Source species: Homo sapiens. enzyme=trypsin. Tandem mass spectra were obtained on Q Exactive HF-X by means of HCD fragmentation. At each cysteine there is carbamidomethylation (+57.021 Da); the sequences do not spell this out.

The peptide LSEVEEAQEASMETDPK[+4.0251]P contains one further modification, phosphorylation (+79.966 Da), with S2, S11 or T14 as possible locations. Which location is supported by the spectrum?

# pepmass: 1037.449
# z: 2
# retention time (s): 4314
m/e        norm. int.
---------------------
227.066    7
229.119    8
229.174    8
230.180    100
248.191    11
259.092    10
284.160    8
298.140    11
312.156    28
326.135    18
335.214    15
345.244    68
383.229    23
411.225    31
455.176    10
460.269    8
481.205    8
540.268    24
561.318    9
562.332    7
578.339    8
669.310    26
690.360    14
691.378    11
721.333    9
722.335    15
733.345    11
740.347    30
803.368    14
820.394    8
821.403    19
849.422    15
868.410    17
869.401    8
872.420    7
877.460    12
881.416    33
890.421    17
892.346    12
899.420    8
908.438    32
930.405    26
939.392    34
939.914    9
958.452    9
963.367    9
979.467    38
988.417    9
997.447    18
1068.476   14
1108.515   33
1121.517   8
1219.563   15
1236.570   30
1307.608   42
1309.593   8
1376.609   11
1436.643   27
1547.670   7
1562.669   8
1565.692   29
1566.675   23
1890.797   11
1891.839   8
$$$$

Ion(s) y9 at 979.467, y10 at 1108.515 and y12 at 1307.608: match for S2, no match for S11. Checked against y9 at 979.467, y10 at 1108.515 and y12 at 1307.608: S2 fits, no fit for T14. Result: site S2, LS[+79.9663]EVEEAQEASMETDPK[+4.0251]P.

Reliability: 0.99
Annotation: int(EV) (229.119); y2-18 (230.180); y2 (248.191); int(EE) (259.092); b3-98 (312.156); y3 (345.244); b4-98 (411.225); y4 (460.269); b5-98 (540.268); y5 (561.318); b6-98 (669.310); y6 (690.360); b7-98 (740.347); y7 (821.403); b8-98 (868.410); y8-18 (890.421); y8 (908.438); y9 (979.467); b9-98 (997.447); b10-98 (1068.476); y10 (1108.515); y11 (1236.570); y12 (1307.608); y13 (1436.643); y14-18 (1547.670); y14 (1565.692)